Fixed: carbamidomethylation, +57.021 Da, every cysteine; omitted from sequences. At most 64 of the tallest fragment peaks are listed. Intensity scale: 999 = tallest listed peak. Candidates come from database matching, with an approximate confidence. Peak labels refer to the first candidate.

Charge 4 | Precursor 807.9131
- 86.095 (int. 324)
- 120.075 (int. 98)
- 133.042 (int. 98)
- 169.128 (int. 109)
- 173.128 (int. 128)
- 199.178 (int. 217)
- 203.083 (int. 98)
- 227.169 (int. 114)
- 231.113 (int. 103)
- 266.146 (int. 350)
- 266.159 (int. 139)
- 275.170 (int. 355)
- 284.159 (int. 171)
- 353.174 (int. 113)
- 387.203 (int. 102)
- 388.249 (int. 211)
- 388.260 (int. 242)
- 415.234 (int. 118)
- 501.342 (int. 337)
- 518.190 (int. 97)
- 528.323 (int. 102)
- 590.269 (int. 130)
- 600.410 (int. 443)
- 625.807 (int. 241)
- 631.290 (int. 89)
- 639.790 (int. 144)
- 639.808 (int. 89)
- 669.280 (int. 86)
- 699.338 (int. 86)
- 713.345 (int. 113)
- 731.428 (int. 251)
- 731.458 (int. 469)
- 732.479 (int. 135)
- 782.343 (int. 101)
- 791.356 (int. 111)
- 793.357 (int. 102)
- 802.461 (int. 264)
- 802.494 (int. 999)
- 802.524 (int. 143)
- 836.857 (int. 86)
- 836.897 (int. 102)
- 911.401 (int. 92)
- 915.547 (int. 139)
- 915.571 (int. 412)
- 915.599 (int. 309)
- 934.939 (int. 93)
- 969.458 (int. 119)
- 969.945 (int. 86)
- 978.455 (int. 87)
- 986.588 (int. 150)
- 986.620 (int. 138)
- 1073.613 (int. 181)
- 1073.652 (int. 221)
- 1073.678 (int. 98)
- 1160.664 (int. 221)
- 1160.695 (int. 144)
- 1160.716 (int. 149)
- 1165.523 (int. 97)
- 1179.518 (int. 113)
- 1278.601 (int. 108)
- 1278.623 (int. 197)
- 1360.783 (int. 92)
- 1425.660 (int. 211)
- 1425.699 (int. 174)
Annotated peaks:
imm. L/I 86.10
a2 199.18
y3 275.17
b3 387.20
y4 388.26
y5 501.34
y11-H2O(2+) 528.32
b10(2+) 590.27
y6 600.41
b11-NH3(2+) 631.29
b11(2+) 639.79
b12(2+) 713.35
y7 731.46
b13(2+) 793.36
y8 802.49
b14(2+) 836.86
b8-NH3 911.40
y9 915.57
b16(2+) 934.94
b17-H2O(2+) 969.46
b17-NH3(2+) 969.95
b17(2+) 978.46
y10 986.62
y11 1073.65
y12 1160.66
b10 1179.52
b11 1278.60
y14 1360.78
b12 1425.66
Sequence: ILCQDNPSHNVFCSPVSISSALAMVLLGAK
Match confidence: 99%
Modified residues: only the fixed ones | Molecular formula: C140H230N38O43S3 | Calculated monoisotopic mass: 3227.6141 Da | Explained intensity: 55% | Cleavages seen: 18 of 29 | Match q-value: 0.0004 | Source protein: Serpin B9 (SERPINB9, P50453) | Position in protein: 18-47 | Organism: Homo sapiens | Neutral mass: 3227.623 Da

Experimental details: Source species: Homo sapiens. The sample: material: induced pluripotent stem cells; strain: 32R1-P32. The sample was digested using trypsin. The data come from TripleTOF 5600.